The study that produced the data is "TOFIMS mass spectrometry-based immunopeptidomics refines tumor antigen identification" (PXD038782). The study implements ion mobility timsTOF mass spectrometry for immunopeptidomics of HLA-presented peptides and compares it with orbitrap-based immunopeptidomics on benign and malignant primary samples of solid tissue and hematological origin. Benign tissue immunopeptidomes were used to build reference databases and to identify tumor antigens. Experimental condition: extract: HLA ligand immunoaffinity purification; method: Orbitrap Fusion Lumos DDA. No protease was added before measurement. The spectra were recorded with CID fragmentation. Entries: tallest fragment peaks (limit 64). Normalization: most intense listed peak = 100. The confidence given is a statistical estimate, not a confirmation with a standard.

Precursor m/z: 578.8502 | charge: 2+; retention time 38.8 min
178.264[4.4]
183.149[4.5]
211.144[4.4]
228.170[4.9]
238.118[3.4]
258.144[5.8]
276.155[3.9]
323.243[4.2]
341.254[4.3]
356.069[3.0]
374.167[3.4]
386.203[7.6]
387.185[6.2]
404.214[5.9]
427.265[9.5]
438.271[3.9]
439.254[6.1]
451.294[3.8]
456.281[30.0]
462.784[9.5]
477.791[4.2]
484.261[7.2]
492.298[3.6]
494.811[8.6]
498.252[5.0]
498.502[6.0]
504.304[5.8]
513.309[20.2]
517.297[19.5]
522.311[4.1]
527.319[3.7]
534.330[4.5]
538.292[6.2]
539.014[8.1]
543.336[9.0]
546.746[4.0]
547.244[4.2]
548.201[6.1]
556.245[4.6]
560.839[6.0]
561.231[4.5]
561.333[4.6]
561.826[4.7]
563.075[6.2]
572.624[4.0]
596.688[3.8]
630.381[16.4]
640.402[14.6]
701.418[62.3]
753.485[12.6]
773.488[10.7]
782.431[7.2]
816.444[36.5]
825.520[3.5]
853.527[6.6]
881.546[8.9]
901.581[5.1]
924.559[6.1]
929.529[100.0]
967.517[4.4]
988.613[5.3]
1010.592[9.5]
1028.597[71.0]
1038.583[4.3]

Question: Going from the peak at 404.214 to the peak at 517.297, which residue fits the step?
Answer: The gap comes to 113.083. The residue that fits is leucine or isoleucine (L/I), residue mass 113.084.

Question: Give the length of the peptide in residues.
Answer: 10 residues in total.

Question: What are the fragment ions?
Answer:
y2: 276.155
y3: 404.214
y4: 517.297
y5: 630.381
y6: 701.418
y7: 816.444
y8: 929.529
y9: 1028.597
b2: 228.170
b3: 341.254
b4: 456.281
b5: 527.319
b6: 640.402
b7: 753.485
b8: 881.546
b9: 1010.592
y2-H2O: 258.144
y3-H2O: 386.203
y3-NH3: 387.185
b2-NH3: 211.144
b3-H2O: 323.243
b4-H2O: 438.271
b4-NH3: 439.254

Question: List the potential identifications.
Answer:
1. KVLDAIIQEK	99%
Probably co-isolated: APSKSRLLATL, charge 2, m/z 578.86; its peaks: y7 773.488, b8 853.527, y8 901.581, b9 924.559, y9 988.613